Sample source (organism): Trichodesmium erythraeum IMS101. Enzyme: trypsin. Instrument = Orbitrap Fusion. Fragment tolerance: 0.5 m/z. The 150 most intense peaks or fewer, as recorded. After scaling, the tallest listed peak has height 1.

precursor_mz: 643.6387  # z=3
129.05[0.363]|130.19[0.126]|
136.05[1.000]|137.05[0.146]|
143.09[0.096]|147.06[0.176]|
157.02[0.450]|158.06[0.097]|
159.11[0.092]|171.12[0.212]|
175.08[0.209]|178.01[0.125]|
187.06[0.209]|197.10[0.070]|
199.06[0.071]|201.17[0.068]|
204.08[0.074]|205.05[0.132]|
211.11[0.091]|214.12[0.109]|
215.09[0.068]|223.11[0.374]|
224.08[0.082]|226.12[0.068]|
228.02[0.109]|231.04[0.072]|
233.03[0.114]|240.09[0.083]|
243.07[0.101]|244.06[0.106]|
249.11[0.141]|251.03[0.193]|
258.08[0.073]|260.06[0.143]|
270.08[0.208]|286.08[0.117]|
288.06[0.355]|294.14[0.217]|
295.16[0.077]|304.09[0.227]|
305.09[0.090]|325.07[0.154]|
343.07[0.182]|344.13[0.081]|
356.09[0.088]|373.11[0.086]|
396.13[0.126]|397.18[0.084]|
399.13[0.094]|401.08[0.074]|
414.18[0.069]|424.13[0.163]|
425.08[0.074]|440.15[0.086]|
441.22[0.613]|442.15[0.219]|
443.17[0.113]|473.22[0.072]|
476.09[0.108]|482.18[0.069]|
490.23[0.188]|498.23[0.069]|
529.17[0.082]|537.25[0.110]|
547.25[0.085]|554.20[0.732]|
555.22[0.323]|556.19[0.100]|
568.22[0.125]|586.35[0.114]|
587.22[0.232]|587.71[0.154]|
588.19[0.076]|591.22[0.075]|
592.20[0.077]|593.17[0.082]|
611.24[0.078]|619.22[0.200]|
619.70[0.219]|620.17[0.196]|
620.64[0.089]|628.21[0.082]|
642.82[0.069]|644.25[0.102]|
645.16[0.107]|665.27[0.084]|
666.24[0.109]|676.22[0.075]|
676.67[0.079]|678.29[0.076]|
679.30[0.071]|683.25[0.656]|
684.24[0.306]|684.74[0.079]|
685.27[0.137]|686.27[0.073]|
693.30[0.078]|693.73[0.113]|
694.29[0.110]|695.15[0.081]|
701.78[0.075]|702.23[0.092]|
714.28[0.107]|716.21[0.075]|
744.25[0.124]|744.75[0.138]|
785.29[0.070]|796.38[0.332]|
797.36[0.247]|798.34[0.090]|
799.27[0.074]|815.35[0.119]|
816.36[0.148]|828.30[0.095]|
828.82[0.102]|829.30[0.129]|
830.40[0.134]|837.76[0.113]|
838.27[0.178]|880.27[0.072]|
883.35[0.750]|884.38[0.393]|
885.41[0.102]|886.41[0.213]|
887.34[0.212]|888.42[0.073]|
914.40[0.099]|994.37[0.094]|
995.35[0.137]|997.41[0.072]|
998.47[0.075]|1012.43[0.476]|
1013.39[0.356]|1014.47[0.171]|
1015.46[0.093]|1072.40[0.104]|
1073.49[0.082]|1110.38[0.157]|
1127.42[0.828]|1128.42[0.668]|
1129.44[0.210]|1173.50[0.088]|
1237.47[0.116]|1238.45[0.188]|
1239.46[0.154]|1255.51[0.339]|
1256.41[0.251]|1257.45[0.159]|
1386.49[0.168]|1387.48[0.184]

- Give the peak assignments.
  175.08 is y1; 304.09 is y2; 441.22 is y3; 554.20 is y4; 683.25 is y5; 796.38 is y6; 883.35 is y7; 1012.43 is y8; 1127.42 is y9; 1255.51 is y10; 628.21 is y10++; 1386.49 is y11; 693.73 is y11++; 744.25 is y12++; 837.76 is y14++; 157.02 is b2; 286.08 is y2-H2O; 537.25 is y4-NH3; 665.27 is y5-H2O; 666.24 is y5-NH3; 684.74 is y11-H2O++; 785.29 is b8-NH3; 129.05 is a2; 414.18 is a5; 424.13 is b5-H2O or y3-NH3; 555.22 is y4 iso1; 684.24 is y5 iso1; 884.38 is y7 iso1; 1013.39 is y8 iso1; 1128.42 is y9 iso1; 1256.41 is y10 iso1

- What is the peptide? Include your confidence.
  VGVGETMQDESLELHER
Confidence in the match: 0.99

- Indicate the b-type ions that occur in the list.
  b2.

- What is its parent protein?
  Ribonuclease, Rne/Rng family (Tery_0483, Q118Y5), residues 490 to 506.

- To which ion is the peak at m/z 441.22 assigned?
  The peak at m/z 441.22 is the ion y3, which here means the last 3 residues (HER), charge 1+.